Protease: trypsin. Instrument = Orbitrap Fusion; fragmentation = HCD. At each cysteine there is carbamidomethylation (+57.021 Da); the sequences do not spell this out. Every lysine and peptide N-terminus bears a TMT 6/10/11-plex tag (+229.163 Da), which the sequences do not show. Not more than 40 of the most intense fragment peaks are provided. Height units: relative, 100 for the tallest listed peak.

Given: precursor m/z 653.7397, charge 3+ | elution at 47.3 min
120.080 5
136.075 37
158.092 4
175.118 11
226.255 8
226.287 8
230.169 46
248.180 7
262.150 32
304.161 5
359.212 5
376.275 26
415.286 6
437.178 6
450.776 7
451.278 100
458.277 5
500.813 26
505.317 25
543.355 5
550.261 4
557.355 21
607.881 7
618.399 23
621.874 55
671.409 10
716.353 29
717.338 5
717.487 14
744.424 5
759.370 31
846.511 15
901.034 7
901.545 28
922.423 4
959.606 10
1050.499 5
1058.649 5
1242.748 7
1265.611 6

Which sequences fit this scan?
AKQDVIEVIEK (99%)

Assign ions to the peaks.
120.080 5 ?
136.075 37 ?
158.092 4 ?
175.118 11 ?
226.255 8 ?
226.287 8 ?
230.169 46 intact tag
248.180 7 ?
262.150 32 ?
304.161 5 ?
359.212 5 ?
376.275 26 y1
415.286 6 ?
437.178 6 ?
450.776 7 ?
451.278 100 b4(2+)
458.277 5 ?
500.813 26 b5(2+)
505.317 25 y2
543.355 5 ?
550.261 4 ?
557.355 21 b6(2+)
607.881 7 ?
618.399 23 y3
621.874 55 b7(2+)
671.409 10 b8(2+)
716.353 29 ?
717.338 5 ?
717.487 14 ?
744.424 5 ?
759.370 31 ?
846.511 15 y5
901.034 7 ?
901.545 28 b4
922.423 4 ?
959.606 10 y6
1050.499 5 ?
1058.649 5 y7
1242.748 7 b7
1265.611 6 ?

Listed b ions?
b4, b5, b6, b7 and b8.